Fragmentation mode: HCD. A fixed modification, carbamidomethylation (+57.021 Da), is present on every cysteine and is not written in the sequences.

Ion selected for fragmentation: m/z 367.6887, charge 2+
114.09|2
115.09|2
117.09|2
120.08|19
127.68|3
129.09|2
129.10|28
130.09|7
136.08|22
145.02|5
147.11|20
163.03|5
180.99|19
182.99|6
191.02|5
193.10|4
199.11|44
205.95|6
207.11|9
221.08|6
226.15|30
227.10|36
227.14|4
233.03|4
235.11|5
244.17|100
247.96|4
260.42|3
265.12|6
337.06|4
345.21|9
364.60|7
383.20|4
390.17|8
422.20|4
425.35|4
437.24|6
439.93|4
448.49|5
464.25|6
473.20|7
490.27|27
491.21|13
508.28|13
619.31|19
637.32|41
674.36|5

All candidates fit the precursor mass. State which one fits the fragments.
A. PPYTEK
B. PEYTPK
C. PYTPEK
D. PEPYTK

It's B: PEYTPK.

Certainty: 99%
Labelled peaks:
147.11,y1
244.17,y2
345.21,y3
508.28,y4
637.32,y5
227.10,b2
390.17,b3
491.21,b4
129.10,y1-H2O
130.09,y1-NH3
226.15,y2-H2O
227.14,y2-NH3
490.27,y4-H2O
619.31,y5-H2O
473.20,b4-H2O
199.11,a2
265.12,YT internal
136.08,Y immonium